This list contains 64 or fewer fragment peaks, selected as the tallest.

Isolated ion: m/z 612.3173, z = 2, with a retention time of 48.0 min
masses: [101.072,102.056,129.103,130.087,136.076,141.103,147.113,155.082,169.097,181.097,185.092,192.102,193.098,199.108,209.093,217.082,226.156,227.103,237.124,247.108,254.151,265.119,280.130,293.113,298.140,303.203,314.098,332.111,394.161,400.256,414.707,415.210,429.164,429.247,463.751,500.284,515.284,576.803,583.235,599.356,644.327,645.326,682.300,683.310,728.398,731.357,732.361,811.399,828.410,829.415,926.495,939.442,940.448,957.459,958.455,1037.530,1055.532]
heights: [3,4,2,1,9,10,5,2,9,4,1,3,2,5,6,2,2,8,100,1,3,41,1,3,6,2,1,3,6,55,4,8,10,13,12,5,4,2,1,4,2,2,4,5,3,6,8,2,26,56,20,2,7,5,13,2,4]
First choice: APEPTEVAPGQK (99%)
Mods: none | Elemental formula: C53H86N14O19 | Calculated monoisotopic mass: 1222.6194 Da | Precursor mass error: +0.6 ppm | Share of listed intensity explained: 20% | Backbone bonds with an ion: 8 of 11 | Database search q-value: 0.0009 | Measured neutral mass: 1222.620 Da | Order not fixed by the main ion series: P4-T5, P9-Q11
Ion assignments: 147.113 is y1+, 429.247 is y4+, 500.284 is y5+, 599.356 is y6+, 728.398 is y7+, 926.495 is y9+, 463.751 is y9++, 1055.532 is y10+, 576.803 is y11++, 169.097 is b2+, 298.140 is b3+, 129.103 is y1-H2O+, 130.087 is y1-NH3+, 1037.530 is y10-H2O+, 280.130 is b3-H2O+, 141.103 is a2+, 101.072 is Imm-Q, 102.056 is Imm-E
Likely interfering peptide: TYEPSEDPGVK, 2+, precursor 611.29. Ions: 265.119 is b2+, 303.203 is y3+, 394.161 is b3+, 400.256 is y4+, 515.284 is y5+, 644.327 is y6+, 731.357 is y7+, 828.410 is y8+, 957.459 is y9+

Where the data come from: Recorded for this sample: organism: Gallus gallus; fraction: high-pH fraction 7. Protein cleavage by trypsin. MS2 spectra: HCD, acquired on Q Exactive.